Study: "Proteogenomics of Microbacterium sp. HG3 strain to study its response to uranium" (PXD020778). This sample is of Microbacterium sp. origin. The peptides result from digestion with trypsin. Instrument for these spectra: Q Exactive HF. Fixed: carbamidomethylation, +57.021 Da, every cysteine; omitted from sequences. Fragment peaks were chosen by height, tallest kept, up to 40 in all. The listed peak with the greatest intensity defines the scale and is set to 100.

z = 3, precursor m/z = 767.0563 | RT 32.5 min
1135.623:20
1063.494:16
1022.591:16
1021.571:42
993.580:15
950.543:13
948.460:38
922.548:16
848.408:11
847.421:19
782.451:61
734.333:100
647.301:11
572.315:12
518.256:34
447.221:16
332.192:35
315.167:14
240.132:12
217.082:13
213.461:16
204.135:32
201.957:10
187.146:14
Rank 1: VGASTRPLPAANTDTISEADQGK
How sure: near certain
Explained intensity: 88% | Bonds covered: 15 of 22 | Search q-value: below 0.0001 | Measured neutral mass: 2298.147 Da | Order not fixed by the main ion series: V1-S4, T5-R6, P7-L8, P9-A10, G22-K23
Explained peaks: {"204.135": "y2", "217.082": "internal-TD", "240.132": "internal-PAA", "315.167": "b4", "332.192": "y3", "447.221": "y4", "518.256": "y5", "572.315": "b6", "647.301": "y6", "734.333": "y7", "782.451": "b8", "847.421": "y8", "922.548": "a10", "948.460": "y9", "950.543": "b10", "993.580": "a11", "1021.571": "b11", "1063.494": "y10", "1135.623": "b12"}